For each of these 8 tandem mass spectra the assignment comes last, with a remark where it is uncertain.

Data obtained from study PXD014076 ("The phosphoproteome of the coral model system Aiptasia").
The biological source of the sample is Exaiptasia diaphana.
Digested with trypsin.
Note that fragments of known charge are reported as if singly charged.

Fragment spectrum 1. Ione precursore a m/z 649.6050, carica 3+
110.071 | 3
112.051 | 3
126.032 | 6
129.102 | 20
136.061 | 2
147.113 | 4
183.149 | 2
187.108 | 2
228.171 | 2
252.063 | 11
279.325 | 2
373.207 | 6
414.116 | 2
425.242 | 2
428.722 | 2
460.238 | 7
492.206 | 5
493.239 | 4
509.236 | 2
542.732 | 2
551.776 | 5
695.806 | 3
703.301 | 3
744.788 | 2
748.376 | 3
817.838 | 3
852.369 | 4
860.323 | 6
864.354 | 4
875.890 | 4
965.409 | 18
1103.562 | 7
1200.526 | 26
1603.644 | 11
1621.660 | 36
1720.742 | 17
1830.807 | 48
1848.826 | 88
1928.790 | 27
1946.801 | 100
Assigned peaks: 147.113 -> y1, 373.207 -> y3, 187.108 -> y3(2+), 460.238 -> y4, 864.354 -> y8, 965.409 -> y9, 860.323 -> y15(2+), 228.171 -> b2, 129.102 -> y1-18, 542.732 -> y10-18(2+), 703.301 -> y13-98(2+), 1621.660 -> y15-98, 1720.742 -> y16-98, 493.239 -> b9-98(2+), 1946.801 -> prec, 110.071 -> imm. H
What it could be:
1. KVSEAS(ph)YHTSDSDSPEK, moderate, 75%
2. KVSEASYHT(ph)SDSDSPEK, very weak, 10%
3. KVS(ph)EASYHTSDSDSPEK, very weak, 5%
Too few site-determining ions to place the modification firmly.
Taxon: Exaiptasia diaphana

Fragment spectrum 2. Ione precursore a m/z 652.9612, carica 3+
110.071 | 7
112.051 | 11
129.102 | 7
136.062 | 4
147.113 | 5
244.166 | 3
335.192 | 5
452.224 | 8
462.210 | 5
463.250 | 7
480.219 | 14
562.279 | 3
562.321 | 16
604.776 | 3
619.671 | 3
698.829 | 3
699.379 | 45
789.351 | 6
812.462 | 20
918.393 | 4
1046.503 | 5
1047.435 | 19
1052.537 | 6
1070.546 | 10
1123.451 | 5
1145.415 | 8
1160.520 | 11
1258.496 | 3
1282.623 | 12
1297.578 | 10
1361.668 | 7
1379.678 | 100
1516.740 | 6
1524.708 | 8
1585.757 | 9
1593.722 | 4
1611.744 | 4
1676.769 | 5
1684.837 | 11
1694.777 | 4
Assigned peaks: 147.113 -> y1, 335.192 -> y3, 463.250 -> y4, 562.321 -> y5, 699.379 -> y6, 812.462 -> y7, 1070.546 -> y9, 1282.623 -> y11, 1379.678 -> y12, 1516.740 -> y13, 1145.415 -> b10, 1258.496 -> b11, 129.102 -> y1-18, 1052.537 -> y9-18, 1361.668 -> y12-18, 1585.757 -> y14-18, 1684.837 -> y15-18, 480.219 -> b5-98, 789.351 -> b8-98, 918.393 -> b9-98, 1047.435 -> b10-98, 1160.520 -> b11-98, 1297.578 -> b12-98, 698.829 -> b13-98(2+), 1524.708 -> b14-98, 1611.744 -> b15-98, 452.224 -> int HVQS, 110.071 -> imm. H
What it could be:
1. S(ph)SVSHPPDEEIHVQSTK, weak, 45%
2. SS(ph)VSHPPDEEIHVQSTK, very weak, 30%
3. SSVS(ph)HPPDEEIHVQSTK, very weak, 20%
Too few site-determining ions to place the modification firmly.
Taxon: Exaiptasia diaphana

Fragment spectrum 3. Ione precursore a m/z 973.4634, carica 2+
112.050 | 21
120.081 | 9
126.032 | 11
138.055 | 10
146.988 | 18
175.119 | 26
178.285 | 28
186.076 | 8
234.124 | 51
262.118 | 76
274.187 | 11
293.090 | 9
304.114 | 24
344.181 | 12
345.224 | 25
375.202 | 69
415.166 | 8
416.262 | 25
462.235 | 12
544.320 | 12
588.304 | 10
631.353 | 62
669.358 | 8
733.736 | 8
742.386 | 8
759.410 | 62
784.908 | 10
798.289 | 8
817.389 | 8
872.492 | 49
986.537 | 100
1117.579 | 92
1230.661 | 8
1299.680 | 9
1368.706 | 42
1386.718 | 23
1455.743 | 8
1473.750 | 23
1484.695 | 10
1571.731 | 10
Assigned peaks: 175.119 -> y1, 274.187 -> y2, 345.224 -> y3, 416.262 -> y4, 544.320 -> y5, 631.353 -> y6, 759.410 -> y7, 872.492 -> y8, 986.537 -> y9, 1117.579 -> y10, 1230.661 -> y11, 1484.695 -> y13, 1571.731 -> y14, 262.118 -> b2, 375.202 -> b3, 462.235 -> b4, 742.386 -> y7-17, 1299.680 -> y12-98, 1386.718 -> y13-98, 1473.750 -> y14-98, 234.124 -> a2, 120.081 -> imm. F
What it could be:
1. NFLSSS(ph)LMNLQSQAAVR, moderate, 80%
2. NFLSS(ph)SLMNLQSQAAVR, very weak, 20%
Too few site-determining ions to place the modification firmly.
Taxon: Exaiptasia diaphana

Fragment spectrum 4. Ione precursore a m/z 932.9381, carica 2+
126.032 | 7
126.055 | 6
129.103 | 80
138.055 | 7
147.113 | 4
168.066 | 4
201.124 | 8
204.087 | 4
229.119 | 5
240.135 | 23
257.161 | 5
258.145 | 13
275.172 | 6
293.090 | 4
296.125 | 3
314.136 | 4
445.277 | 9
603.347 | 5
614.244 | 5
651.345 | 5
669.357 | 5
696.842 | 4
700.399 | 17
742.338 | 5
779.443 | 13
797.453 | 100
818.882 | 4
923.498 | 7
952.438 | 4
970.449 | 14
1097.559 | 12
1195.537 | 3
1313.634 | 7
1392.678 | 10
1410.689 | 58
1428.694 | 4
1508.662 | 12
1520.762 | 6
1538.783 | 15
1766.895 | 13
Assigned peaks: 147.113 -> y1, 275.172 -> y2, 445.277 -> y4, 603.347 -> y6, 700.399 -> y7, 797.453 -> y8, 1195.537 -> y12, 1508.662 -> y15, 818.882 -> y16(2+), 229.119 -> b2, 129.103 -> y1-18, 257.161 -> y2-18, 258.145 -> y2-17, 779.443 -> y8-18, 923.498 -> y10-98, 1097.559 -> y12-98, 1313.634 -> y14-98, 1410.689 -> y15-98, 1538.783 -> y16-98, 970.449 -> b10-98, 201.124 -> a2, 296.125 -> int PSE-18, 314.136 -> int PSE
What it could be:
1. VEKPSESSGS(ph)PPGTGLQK, strong, 90%
Residues whose order the peaks leave open: V1-E2, P4-E6, S7-S10, G13-T14, G15-L16

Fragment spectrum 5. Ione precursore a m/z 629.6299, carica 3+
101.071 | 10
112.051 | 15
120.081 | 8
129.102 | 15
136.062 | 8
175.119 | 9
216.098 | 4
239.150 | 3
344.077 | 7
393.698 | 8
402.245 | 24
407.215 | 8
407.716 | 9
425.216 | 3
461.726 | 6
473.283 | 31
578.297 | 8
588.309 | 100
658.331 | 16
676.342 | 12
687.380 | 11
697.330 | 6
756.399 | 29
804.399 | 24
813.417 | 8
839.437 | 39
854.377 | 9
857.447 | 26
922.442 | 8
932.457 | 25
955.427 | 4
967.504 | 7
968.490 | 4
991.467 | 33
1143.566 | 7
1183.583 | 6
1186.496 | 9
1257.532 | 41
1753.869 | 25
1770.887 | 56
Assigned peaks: 175.119 -> y1, 402.245 -> y4, 473.283 -> y5, 588.309 -> y6, 687.380 -> y7, 854.377 -> y8, 955.427 -> y9, 676.342 -> b6, 804.399 -> b7, 932.457 -> b8, 756.399 -> y8-98, 857.447 -> y9-98, 239.150 -> b2-18, 120.081 -> b2-18(2+), 425.216 -> b4-17, 658.331 -> b6-18, 393.698 -> b7-18(2+), 216.098 -> int SQ, 101.071 -> imm. Q
What it could be:
1. KQANFSQQTS(ph)VDAGAVR, very strong, 98%
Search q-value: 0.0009; Taxon: Exaiptasia diaphana; Residues whose order the peaks leave open: K1-S6, G14-V16

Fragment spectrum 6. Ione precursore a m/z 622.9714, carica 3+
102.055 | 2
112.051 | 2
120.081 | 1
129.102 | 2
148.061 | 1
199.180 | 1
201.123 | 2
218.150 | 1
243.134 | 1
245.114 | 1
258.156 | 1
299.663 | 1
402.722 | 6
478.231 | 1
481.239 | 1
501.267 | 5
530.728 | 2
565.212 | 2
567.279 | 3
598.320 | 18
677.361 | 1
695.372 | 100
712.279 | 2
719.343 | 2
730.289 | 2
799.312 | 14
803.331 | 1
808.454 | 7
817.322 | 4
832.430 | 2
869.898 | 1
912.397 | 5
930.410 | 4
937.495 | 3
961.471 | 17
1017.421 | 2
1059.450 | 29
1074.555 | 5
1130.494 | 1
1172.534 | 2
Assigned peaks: 218.150 -> y2, 501.267 -> y5, 598.320 -> y6, 299.663 -> y6(2+), 695.372 -> y7, 808.454 -> y8, 937.495 -> y9, 258.156 -> b2, 730.289 -> b6, 817.322 -> b7, 930.410 -> b8, 1059.450 -> b9, 1172.534 -> b10, 129.102 -> y1-18, 201.123 -> y2-17, 677.361 -> y7-18, 565.212 -> b5-18, 712.279 -> b6-18, 719.343 -> b7-98, 799.312 -> b7-18, 832.430 -> b8-98, 912.397 -> b8-18, 961.471 -> b9-98, 481.239 -> b9-98(2+), 1074.555 -> b10-98, 243.134 -> int IE, 478.231 -> int PPPGE, 102.055 -> imm. E, 120.081 -> imm. F
What it could be:
1. RTS(ph)ASFSIELPPPGEAK, strong, 90%
2. RT(ph)SASFSIELPPPGEAK, very weak, 5%
Too few site-determining ions to place the modification firmly.
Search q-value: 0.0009; Taxon: Exaiptasia diaphana; Residues whose order the peaks leave open: R1-T2, S3-F6, P13-E15, A16-K17

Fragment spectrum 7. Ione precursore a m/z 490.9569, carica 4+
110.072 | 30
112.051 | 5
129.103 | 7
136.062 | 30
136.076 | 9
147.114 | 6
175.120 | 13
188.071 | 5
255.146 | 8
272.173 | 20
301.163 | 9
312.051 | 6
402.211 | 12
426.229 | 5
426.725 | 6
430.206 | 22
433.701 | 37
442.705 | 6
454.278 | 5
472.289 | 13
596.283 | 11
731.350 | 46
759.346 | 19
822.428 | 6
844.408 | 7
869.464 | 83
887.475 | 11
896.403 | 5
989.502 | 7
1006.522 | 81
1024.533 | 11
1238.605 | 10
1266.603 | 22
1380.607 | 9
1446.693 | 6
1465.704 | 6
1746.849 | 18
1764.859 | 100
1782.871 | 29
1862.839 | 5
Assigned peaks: 175.120 -> y1, 272.173 -> y2, 472.289 -> y4, 301.163 -> b3, 430.206 -> b4, 255.146 -> y2-17, 454.278 -> y4-18, 869.464 -> y8-98, 1006.522 -> y9-98, 596.283 -> b6-98, 759.346 -> b7-98, 896.403 -> b8-98, 402.211 -> a4, 110.072 -> imm. H, 136.076 -> imm. Y
What it could be:
1. GSREPS(ph)YHGS(ph)RDSLPR, strong, 85%
2. GSREPS(ph)YHGSRDS(ph)LPR, very weak, 10%
Too few site-determining ions to place the modification firmly.
Taxon: Exaiptasia diaphana; Residues whose order the peaks leave open: G1-R3, P5-D12, S13-L14

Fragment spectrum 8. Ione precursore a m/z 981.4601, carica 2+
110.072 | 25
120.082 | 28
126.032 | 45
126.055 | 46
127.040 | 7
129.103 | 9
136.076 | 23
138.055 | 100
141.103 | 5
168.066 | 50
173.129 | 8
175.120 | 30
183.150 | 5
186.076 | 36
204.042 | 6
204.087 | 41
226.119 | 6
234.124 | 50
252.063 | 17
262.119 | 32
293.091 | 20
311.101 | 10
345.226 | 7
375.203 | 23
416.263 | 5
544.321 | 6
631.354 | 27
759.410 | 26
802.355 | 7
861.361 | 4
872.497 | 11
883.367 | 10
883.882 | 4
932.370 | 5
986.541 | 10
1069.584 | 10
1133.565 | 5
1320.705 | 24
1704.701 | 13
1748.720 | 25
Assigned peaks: 175.120 -> y1, 345.226 -> y3, 416.263 -> y4, 544.321 -> y5, 631.354 -> y6, 759.410 -> y7, 872.497 -> y8, 986.541 -> y9, 262.119 -> b2, 375.203 -> b3, 1069.584 -> y10-64, 234.124 -> a2, 120.082 -> imm. F
What it could be:
1. NFLSSS(ph)LM(ox)NLQSQAAVR, weak, 40%
2. NFLS(ph)SSLM(ox)NLQSQAAVR, very weak, 30%
3. NFLSS(ph)SLM(ox)NLQSQAAVR, very weak, 30%
Too few site-determining ions to place the modification firmly.
Taxon: Exaiptasia diaphana